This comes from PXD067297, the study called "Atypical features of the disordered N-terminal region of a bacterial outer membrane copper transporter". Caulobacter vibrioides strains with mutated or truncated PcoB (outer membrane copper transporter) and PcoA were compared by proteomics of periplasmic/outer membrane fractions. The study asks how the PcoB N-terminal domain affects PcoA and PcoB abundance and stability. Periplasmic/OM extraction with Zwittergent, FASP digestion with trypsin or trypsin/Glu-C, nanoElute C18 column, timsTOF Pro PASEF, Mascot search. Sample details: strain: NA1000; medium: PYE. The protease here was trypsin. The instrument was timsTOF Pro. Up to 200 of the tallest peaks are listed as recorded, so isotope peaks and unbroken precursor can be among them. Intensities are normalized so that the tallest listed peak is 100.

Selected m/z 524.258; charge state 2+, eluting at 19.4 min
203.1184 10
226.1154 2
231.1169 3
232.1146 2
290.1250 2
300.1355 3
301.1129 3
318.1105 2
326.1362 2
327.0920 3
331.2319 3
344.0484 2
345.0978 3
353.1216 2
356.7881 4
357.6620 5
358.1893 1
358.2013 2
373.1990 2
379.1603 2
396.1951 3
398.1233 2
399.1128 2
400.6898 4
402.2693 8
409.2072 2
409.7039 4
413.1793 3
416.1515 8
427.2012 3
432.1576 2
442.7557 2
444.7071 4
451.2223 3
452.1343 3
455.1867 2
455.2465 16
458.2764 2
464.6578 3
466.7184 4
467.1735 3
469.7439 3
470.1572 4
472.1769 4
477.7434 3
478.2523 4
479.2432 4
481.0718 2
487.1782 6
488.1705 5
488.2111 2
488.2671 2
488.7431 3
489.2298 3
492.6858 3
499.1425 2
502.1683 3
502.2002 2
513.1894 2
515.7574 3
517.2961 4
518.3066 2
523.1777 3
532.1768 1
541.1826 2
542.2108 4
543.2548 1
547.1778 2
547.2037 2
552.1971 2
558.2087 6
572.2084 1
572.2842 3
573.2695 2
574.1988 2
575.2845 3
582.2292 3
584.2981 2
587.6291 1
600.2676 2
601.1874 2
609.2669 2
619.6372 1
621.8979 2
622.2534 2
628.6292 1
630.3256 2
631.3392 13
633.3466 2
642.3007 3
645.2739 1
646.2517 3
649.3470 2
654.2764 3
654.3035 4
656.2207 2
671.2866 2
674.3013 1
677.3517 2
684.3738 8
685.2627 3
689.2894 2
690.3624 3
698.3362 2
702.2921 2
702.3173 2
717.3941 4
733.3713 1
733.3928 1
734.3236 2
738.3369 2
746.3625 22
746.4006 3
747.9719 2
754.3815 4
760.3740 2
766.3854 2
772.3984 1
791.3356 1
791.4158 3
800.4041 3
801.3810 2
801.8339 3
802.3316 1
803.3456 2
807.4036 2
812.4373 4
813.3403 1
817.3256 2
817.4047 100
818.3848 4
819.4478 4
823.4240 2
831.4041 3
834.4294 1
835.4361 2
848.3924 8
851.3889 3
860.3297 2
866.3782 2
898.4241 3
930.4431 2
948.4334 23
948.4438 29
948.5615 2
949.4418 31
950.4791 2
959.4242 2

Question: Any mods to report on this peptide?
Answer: No, none.

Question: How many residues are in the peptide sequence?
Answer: The peptide has 10 residues.

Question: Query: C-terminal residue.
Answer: Lysine (K).

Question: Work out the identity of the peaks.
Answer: 331.2319 (y3); 402.2693 (y4); 517.2961 (y5); 631.3392 (y6); 746.3625 (y7); 817.4047 (y8); 409.2072 (y8++); 948.4438 (y9); 231.1169 (b2); 646.2517 (b6); 400.6898 (y8-NH3++); 930.4431 (y9-H2O); 203.1184 (a2); 301.1129 (internal ADN); 318.1105 (internal MAD); 949.4418 (y9 iso1)

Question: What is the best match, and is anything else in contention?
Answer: VMADNDAALK
Assignment confidence: confident
Other candidates: none found